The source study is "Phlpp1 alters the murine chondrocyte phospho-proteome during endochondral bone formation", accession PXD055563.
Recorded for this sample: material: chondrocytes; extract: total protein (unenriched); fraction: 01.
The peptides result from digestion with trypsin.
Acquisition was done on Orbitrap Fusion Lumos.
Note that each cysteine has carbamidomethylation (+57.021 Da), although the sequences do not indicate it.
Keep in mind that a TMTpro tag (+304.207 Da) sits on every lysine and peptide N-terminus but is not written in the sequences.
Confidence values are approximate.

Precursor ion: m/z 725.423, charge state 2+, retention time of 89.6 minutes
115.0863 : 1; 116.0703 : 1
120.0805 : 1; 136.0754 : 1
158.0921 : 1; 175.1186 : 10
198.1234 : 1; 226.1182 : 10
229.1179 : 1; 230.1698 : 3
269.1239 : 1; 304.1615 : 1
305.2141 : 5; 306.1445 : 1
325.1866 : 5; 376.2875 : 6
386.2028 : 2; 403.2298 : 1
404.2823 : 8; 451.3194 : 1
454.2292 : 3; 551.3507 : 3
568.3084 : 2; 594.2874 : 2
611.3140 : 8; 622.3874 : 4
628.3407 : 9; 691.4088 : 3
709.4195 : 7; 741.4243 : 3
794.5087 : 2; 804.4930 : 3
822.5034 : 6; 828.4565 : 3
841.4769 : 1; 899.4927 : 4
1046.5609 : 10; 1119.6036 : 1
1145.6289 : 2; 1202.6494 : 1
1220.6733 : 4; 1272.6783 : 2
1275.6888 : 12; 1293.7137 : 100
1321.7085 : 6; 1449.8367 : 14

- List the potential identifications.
  VFASLPQVER, 0.99

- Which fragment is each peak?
  immonium F = 120.0805; y1-NH3 = 158.0921; y1 = 175.1186; y2 = 304.1615; intact tag = 305.2141; internal FAS = 306.1445; internal PQV = 325.1866; a1 = 376.2875; y3-NH3 = 386.2028; y3 = 403.2298; b1 = 404.2823; internal PQVE = 454.2292; b2 = 551.3507; y5-NH3 = 611.3140; b3 = 622.3874; y5 = 628.3407; b4-H2O = 691.4088; b4 = 709.4195; y6 = 741.4243; a5 = 794.5087; b5-H2O = 804.4930; b5 = 822.5034; y7 = 828.4565; y8 = 899.4927; y9 = 1046.5609; p = 1449.8367

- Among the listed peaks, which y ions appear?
  y1, y2, y3, y5, y6, y7, y8 and y9.

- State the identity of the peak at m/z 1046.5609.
  What appears at m/z 1046.5609 is y9, namely the last 9 residues (FASLPQVER), charge 1+.

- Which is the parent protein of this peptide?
  WD repeat-containing protein 1 (Wdr1, O88342), residues 8 to 17.

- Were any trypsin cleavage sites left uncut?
  Count: 0.